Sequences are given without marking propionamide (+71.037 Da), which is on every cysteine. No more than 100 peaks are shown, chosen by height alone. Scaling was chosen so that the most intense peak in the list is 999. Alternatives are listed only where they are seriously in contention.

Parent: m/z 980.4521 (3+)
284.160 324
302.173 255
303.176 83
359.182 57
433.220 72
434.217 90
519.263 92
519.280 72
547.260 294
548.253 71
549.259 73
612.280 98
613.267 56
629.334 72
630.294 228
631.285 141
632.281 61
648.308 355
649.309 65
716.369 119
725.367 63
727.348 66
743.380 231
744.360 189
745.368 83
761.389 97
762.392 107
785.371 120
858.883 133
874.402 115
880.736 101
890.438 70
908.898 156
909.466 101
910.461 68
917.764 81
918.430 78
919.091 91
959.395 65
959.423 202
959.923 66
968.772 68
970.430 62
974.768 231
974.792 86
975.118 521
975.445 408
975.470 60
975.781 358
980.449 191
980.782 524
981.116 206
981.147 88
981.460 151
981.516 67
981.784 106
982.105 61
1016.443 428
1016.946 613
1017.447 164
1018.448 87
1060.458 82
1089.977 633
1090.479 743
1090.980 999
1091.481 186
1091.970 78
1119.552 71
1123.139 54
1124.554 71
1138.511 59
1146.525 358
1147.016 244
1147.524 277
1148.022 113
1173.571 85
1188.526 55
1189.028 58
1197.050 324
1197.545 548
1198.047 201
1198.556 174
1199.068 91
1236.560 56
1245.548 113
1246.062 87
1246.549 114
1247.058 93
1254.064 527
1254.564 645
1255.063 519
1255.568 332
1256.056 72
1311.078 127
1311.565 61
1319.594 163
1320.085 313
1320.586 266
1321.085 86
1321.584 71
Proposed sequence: STLMNTLFNTTFETEEASHHEACVR
Conf.: 0.99
PTMs: only the fixed ones
Formula: C124H191N35O44S2
Explained intensity: 70%
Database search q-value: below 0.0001
From protein: Septin-8 (SEPTIN8, Q92599)
Residues: 58-82
Species: Homo sapiens
Order not shown by the fragments: S1-L3, T11-H19, C23-R25
Labelled peaks:
- 284.160: b3-H2O
- 302.173: b3
- 303.176: b3 iso1
- 433.220: b4
- 519.263: y4
- 547.260: b5
- 630.294: b6-H2O
- 631.285: b6-NH3
- 648.308: b6
- 649.309: b6 iso1
- 743.380: b7-H2O
- 744.360: b7-NH3
- 745.368: b7-NH3 iso1
- 761.389: b7
- 785.371: y6
- 890.438: b8-H2O
- 908.898: y15^2
- 959.423: y16^2
- 959.923: y16^2 iso1
- 974.768: parent-NH3^3
- 980.449: parent^3
- 980.782: parent^3 iso1
- 981.116: parent^3 iso2
- 1016.443: y17^2
- 1016.946: y17^2 iso1
- 1017.447: y17^2 iso2
- 1089.977: y18^2
- 1090.479: y18^2 iso1
- 1090.980: y18^2 iso2
- 1091.481: y18^2 iso3
- 1146.525: b20^2
- 1188.526: y20-NH3^2
- 1189.028: y20-NH3^2 iso1
- 1197.050: y20^2
- 1197.545: y20^2 iso1
- 1198.047: y20^2 iso2
- 1198.556: y20^2 iso3
- 1245.548: y21-NH3^2
- 1246.549: b22^2
- 1247.058: b22^2 iso1
- 1254.064: y21^2
- 1254.564: y21^2 iso1
- 1255.063: y21^2 iso2
- 1255.568: y21^2 iso3
- 1311.078: y22-NH3^2
- 1319.594: y22^2
- 1320.085: y22^2 iso1
- 1320.586: y22^2 iso2
- 1321.085: y22^2 iso3

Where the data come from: This sample is of Homo sapiens origin. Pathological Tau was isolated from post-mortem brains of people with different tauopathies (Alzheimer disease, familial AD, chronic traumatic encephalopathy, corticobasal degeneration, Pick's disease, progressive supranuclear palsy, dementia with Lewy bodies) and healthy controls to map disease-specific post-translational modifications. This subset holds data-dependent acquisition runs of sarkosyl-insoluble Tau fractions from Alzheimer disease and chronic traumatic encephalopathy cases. Experimental condition: material: cerebral cortex; clinical group: Alzheimer disease; extract: sarkosyl-insoluble fraction. Protease used: trypsin. Acquired on timsTOF Pro.